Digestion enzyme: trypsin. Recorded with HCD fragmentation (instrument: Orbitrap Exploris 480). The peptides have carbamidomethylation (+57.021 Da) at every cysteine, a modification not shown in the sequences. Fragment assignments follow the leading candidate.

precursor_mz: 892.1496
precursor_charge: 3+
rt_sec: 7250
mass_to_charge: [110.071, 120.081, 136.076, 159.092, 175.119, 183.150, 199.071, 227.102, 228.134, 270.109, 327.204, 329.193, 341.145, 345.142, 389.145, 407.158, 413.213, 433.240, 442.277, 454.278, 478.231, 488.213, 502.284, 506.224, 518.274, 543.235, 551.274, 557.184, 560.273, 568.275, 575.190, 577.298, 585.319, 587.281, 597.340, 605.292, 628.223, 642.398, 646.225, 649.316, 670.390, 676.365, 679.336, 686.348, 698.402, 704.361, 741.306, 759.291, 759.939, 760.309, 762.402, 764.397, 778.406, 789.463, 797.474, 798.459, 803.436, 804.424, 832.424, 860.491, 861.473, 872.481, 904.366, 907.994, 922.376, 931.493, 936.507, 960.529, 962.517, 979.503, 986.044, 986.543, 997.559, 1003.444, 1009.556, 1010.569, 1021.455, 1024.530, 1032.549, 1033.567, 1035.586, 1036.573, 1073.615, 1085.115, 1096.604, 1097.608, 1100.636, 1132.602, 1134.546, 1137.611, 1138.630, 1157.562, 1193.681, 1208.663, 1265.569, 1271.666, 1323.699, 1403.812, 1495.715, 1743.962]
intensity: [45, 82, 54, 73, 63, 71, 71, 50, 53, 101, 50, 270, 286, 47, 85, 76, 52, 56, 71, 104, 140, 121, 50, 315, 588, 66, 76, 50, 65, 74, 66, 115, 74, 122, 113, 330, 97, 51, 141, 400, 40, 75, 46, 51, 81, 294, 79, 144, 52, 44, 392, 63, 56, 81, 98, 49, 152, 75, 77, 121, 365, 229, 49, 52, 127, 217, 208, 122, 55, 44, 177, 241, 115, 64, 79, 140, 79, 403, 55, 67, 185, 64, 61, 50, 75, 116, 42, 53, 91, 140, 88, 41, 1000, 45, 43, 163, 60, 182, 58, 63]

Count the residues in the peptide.
The peptide is 26 residues long.

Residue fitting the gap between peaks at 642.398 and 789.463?
They sit 147.065 apart, and that matches phenylalanine (F) (residue mass 147.068).

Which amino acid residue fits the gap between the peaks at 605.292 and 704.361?
gap=99.069; residue=valine (V); residue mass=99.068

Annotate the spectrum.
{"y1": 175.12, "y3": 329.19, "y4": 442.28, "y6": 642.40, "y7": 789.46, "y8": 860.49, "y9": 997.56, "y11": 1193.68, "y11++": 597.34, "y13": 1403.81, "y16": 1743.96, "y16++": 872.48, "y17++": 907.99, "y18++": 936.51, "y19++": 986.04, "y20++": 1035.59, "y21++": 1085.12, "b5": 506.22, "b6": 605.29, "b7": 704.36, "b8": 803.44, "b10": 931.49, "b4-H2O": 341.15, "b5-H2O": 488.21, "b6-H2O": 587.28, "b7-H2O": 686.35, "a5": 478.23, "a6": 577.30, "a7": 676.37, "internal-PE": 227.10, "internal-VGA": 228.13, "internal-VVGA": 327.20, "internal-DGSF": 407.16, "imm(H)": 110.07, "imm(F)": 120.08, "y19++ isotope": 986.54}

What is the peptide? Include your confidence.
VDGSFVVVGAPENPIPVHAFSIIPGR
Reliability: high, 99%
Probable second peptide in the scan: DTAGDDALYVLMPM[Oxidation]RV (2+, m/z 891.92): b4 345.14, y4 518.27, y5 649.32, y6 762.40, y7 861.47, b9 922.38, y8 1024.53, y9 1137.61, b12 1265.57